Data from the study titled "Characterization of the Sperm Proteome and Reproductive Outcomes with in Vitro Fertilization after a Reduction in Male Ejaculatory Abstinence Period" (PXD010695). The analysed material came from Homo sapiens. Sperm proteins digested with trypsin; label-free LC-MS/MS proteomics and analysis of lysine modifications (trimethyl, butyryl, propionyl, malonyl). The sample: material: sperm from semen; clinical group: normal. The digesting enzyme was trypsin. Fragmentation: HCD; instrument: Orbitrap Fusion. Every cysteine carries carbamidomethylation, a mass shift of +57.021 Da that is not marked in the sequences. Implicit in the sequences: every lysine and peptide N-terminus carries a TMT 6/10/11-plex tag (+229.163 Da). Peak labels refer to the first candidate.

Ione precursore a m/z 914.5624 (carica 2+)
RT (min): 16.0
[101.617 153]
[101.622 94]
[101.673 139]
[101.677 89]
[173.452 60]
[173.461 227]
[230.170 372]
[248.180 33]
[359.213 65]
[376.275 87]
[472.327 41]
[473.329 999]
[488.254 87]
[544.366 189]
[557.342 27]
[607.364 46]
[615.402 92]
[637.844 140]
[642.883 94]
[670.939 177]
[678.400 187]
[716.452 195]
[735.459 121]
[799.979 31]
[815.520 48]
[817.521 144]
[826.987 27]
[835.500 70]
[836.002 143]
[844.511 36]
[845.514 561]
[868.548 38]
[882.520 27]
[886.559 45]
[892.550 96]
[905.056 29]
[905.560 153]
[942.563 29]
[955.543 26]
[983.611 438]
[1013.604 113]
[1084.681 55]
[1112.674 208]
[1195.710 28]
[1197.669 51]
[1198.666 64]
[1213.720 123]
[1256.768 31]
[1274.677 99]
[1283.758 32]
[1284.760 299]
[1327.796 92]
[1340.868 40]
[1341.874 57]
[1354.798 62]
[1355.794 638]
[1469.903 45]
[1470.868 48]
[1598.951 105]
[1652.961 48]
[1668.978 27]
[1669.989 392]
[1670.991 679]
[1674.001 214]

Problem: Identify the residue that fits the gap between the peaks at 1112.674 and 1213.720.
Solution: Measured gap 101.046 versus residue mass 101.048: a match to threonine (T).

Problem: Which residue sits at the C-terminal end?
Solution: Lysine (K).

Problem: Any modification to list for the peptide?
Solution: No.

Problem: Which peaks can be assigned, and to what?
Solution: {"y_1": 376.275, "y_2": 473.329, "y_3": 544.366, "y_4": 615.402, "y_5": 716.452, "y_6": 815.520, "y_7": 886.559, "y_8": 983.611, "y_9": 1340.868, "y_9 2+": 670.939, "y_10": 1469.903, "y_10 2+": 735.459, "b_1": 359.213, "b_2": 488.254, "b_3": 845.514, "b_4": 942.563, "b_5": 1013.604, "b_6": 1112.674, "b_7": 1213.720, "b_7 2+": 607.364, "b_8": 1284.760, "b_8 2+": 642.883, "b_9": 1355.794, "b_9 2+": 678.400, "y_7-H2O": 868.548, "b_7-H2O": 1195.710, "a_3": 817.521, "a_6": 1084.681, "a_8": 1256.768, "a_9": 1327.796, "parent-H2O 2+": 905.560, "whole tag": 230.170, "y_9 isotope": 1341.874}

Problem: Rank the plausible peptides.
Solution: EEKPAVTAAPK - almost certain, 99%

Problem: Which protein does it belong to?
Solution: Alpha-crystallin B chain (CRYAB, P02511), residues 164 to 174.